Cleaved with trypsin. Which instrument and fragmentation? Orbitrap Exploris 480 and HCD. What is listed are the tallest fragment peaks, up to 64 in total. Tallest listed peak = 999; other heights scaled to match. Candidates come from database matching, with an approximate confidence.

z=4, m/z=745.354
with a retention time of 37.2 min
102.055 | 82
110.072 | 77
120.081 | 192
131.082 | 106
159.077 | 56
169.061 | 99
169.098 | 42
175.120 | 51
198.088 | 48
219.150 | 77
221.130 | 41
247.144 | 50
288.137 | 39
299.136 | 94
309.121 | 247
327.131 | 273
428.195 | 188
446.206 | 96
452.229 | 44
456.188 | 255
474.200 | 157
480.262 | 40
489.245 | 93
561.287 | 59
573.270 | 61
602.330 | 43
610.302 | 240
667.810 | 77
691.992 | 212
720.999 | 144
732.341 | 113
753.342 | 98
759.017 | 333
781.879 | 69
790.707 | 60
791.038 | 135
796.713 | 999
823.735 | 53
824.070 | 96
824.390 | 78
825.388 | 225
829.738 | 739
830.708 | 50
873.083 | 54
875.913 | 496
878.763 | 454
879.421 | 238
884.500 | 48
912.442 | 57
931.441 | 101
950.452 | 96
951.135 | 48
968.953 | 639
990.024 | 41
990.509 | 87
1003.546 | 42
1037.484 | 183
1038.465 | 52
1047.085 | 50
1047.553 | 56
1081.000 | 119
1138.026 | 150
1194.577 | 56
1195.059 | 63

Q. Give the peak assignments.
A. 175.120: y1, 561.287: y5, 480.262: y8²⁺, 610.302: y10²⁺, 667.810: y11²⁺, 732.341: y12²⁺, 781.879: y13²⁺, 825.388: y14²⁺, 875.913: y15²⁺, 968.953: y16²⁺, 1037.484: y17²⁺, 691.992: y17³⁺, 1081.000: y18²⁺, 720.999: y18³⁺, 1138.026: y19²⁺, 759.017: y19³⁺, 1194.577: y20²⁺, 796.713: y20³⁺, 829.738: y21³⁺, 878.763: y22³⁺, 912.442: y23³⁺, 931.441: y24³⁺, 950.452: y25³⁺, 169.061: b2-H2O, 327.131: b4-H2O, 474.200: b5-H2O, 573.270: b6-H2O, 102.055: a1, 159.077: a2, 169.098: int PA, 219.150: int FV-CO, 247.144: int FV, 288.137: int WT, 452.229: int LNSH, 110.072: imm H, 120.081: imm F

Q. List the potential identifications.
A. EGGTFVLNSHWTSVEDMERELPASMR
Estimated confidence: secure